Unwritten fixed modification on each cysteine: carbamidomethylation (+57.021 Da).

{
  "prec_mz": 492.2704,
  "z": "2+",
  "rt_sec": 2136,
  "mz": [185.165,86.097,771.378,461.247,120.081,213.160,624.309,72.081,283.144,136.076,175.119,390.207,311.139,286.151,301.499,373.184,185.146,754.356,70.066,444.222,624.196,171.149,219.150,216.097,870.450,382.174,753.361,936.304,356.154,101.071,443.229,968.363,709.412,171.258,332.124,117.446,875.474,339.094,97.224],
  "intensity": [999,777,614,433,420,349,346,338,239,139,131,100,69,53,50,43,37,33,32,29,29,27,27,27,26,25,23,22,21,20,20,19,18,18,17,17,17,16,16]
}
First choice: LVFYASQR
Match confidence: 99%
Competing matches: none
Elemental formula: C46H70N12O12
Theoretical neutral mass: 982.5236 Da
Precursor error: +2.7 ppm
Explained intensity: 93%
Backbone bonds with an ion: 6 of 7
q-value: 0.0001
Order not shown by the fragments: S6-Q7
Peak annotations:
| m/z | ion |
|---|---|
| 72.08 | V immonium |
| 86.10 | L/I immonium |
| 101.07 | Q immonium |
| 120.08 | F immonium |
| 136.08 | Y immonium |
| 175.12 | y1 |
| 185.17 | a2 |
| 213.16 | b2 |
| 216.10 | internal-SQ |
| 283.14 | internal-FY-CO |
| 286.15 | y2-NH3 |
| 311.14 | internal-FY |
| 373.18 | y3-NH3 |
| 382.17 | internal-FYA |
| 390.21 | y3 |
| 444.22 | y4-NH3 |
| 461.25 | y4 |
| 624.31 | y5 |
| 753.36 | y6-H2O |
| 754.36 | y6-NH3 |
| 771.38 | y6 |
| 870.45 | y7 |

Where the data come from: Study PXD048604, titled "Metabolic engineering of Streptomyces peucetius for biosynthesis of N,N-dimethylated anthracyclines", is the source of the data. The origin of the sample is Streptomyces peucetius subsp. caesius. The peptides result from digestion with trypsin. Measured on Q Exactive HF (HCD).